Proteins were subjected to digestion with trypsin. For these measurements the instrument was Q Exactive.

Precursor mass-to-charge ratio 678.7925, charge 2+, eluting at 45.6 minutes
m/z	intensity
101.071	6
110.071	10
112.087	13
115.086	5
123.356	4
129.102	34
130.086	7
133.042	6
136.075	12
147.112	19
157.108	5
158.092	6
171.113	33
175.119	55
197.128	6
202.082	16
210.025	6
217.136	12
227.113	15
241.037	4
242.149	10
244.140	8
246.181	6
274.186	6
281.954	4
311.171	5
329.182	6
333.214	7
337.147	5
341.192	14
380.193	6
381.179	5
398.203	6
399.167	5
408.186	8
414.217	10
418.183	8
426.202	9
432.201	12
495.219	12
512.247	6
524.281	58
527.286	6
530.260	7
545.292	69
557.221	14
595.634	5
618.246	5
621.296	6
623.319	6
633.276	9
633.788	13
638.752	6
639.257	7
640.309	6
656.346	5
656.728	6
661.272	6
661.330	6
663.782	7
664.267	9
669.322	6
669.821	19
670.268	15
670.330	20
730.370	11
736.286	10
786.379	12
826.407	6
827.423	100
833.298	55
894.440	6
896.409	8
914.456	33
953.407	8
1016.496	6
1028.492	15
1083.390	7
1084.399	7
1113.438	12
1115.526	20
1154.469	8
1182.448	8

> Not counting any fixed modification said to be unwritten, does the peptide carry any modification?
Yes - carbamidomethylation on C3, carbamidomethylation on C6 and deamidation on N7.

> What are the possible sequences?
SRC[Carbamidomethyl]GPC[Carbamidomethyl]N[Deamidated]SYVR (0.99)

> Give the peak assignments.
immonium R-NH3 (112.087) | immonium C(cam) (133.042) | immonium Y (136.075) | y1-H2O (157.108) | y1-NH3 (158.092) | y1 (175.119) | b2-NH3 (227.113) | b2 (244.140) | y2 (274.186) | y4 (524.281) | y9^2 (557.221) | y5-H2O (621.296) | parent-NH3^2 (670.268) | b7 (833.298) | y8 (953.407) | b9 (1083.390) | b9 isotope (1084.399) | y9 (1113.438) | a10 (1154.469) | b10 (1182.448)

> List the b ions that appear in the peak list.
b2, b7, b9 and b10.